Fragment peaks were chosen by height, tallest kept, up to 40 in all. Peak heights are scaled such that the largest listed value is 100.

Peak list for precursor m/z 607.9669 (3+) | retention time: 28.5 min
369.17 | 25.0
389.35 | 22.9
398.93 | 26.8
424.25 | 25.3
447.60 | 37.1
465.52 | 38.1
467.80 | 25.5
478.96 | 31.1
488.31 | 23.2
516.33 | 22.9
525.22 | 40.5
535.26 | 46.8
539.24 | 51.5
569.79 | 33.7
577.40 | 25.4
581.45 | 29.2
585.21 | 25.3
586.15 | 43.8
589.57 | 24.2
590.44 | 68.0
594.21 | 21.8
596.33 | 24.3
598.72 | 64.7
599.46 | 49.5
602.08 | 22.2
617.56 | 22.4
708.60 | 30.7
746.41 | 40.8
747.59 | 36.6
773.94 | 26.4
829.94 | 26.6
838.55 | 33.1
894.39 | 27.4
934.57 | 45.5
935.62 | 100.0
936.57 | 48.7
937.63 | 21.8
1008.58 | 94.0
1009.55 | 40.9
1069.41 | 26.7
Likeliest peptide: EKGSLNNADFEEVLEK
Match confidence: 99%
Precursor mass error: -0.2 ppm
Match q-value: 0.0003
Protein match: RNA polymerase sigma factor SigA (sigA, A0A6N3GWE8)
Protein positions: 41-56
Species: Eubacterium limosum
Order not shown by the fragments: E1-A8, L14-E15
Peak identities:
- y3, 389.35
- y4, 488.31
- y5, 617.56
- y6, 746.41
- y8, 1008.58
- b9++, 465.52
- b10++, 539.24
- b15++, 838.55
- b8-H2O++, 398.93
- b11-H2O++, 594.21
- b14++ or y14-H2O++, 773.94
- precursor-H2O+++, 602.08
- y8 isotope, 1009.55

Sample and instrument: Sample origin: Eubacterium limosum. Conditions of this sample: strain: ATCC 8486; genome: CP019962.1; material: cells; treatment: gamma-butyrobetaine as growth substrate; dose: 50 mM; medium: defined anaerobic low salt medium. Digestion: trypsin. Acquisition instrument: Orbitrap Fusion. Fragments were measured at unit resolution, so match them within 0.5 m/z.